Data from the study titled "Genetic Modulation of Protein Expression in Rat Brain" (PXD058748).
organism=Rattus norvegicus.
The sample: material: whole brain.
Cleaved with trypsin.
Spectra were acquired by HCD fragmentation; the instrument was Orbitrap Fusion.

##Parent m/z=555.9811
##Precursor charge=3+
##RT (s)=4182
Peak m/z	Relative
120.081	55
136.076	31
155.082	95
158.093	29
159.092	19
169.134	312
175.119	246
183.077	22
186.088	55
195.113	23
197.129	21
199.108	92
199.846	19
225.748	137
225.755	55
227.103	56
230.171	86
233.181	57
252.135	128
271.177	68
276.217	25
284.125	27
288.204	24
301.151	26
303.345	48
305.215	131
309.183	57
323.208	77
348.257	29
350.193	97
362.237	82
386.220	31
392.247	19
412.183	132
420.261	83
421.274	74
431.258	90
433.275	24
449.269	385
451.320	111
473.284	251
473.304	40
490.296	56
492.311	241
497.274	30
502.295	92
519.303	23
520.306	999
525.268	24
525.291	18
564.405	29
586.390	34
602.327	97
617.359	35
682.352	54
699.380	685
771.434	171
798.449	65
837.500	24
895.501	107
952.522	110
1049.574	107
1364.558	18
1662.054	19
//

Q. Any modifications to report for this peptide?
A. Yes, the peptide carries a TMTpro tag on the N-terminus.

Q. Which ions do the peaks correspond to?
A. {"175.119": "y1", "288.204": "y2", "473.284": "y4", "602.327": "y5", "699.380": "y6", "350.193": "y6²⁺", "798.449": "y7", "895.501": "y8", "952.522": "y9", "1049.574": "y10", "525.291": "y10²⁺", "362.237": "b1", "449.269": "b2", "520.306": "b3", "617.359": "b4", "771.434": "b6", "158.093": "y1-NH3", "271.177": "y2-NH3", "682.352": "y6-NH3", "431.258": "b2-H2O", "502.295": "b3-H2O", "421.274": "a2", "492.311": "a3", "155.082": "internal PG", "169.134": "internal PV-CO", "186.088": "internal GQ", "195.113": "internal PP", "197.129": "internal PV", "199.108": "internal PE-CO", "227.103": "internal PE", "252.135": "internal PPG", "284.125": "internal PEG", "412.183": "internal PEGQ", "525.268": "internal PEGQI", "305.215": "cleaved tag"}

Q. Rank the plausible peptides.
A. [+304.2071]-GSAPPGPVPEGQIR, 99%

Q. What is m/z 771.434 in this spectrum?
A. The ion at m/z 771.434 is b6, corresponding to the first 6 residues (GSAPPG), charge 1+.